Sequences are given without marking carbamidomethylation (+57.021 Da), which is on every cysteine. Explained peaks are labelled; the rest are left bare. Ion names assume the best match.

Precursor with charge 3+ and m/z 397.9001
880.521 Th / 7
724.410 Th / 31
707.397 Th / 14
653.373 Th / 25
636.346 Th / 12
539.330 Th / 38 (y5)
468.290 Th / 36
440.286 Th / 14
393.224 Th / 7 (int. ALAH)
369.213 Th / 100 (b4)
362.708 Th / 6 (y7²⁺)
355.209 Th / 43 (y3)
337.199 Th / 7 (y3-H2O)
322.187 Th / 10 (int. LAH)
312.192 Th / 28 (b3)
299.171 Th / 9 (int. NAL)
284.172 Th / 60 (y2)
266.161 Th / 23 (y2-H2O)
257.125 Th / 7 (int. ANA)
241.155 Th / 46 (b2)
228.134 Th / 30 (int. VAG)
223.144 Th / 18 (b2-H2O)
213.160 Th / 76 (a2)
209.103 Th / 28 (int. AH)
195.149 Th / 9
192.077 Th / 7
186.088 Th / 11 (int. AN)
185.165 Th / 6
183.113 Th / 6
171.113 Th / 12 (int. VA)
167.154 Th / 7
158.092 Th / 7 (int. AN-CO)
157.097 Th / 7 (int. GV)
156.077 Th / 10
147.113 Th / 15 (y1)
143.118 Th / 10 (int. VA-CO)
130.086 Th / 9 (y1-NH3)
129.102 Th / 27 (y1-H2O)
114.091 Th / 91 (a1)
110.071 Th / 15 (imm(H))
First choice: (ac)-VVAGVANALAHK (confidence 99%)
Modified residues: acetylation on the N-terminus
Molecular formula: C53H90N16O15
Calculated mass: 1190.6772 Da
Mass error: +1.1 ppm
Precursor neutral mass: 1190.678 Da
Stretches of unproven order: V1-V2, A6-N7, A8-L9

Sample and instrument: Origin (species): Homo sapiens. Experimental condition: clinical group: histologically normal; time: adult; material: pancreas; extract: SDS-PAGE gel protein fractionation; method: gel fractionation, LTQ Orbitrap Elite; fraction: 22. Digest: trypsin. The experiment used HCD for fragmentation.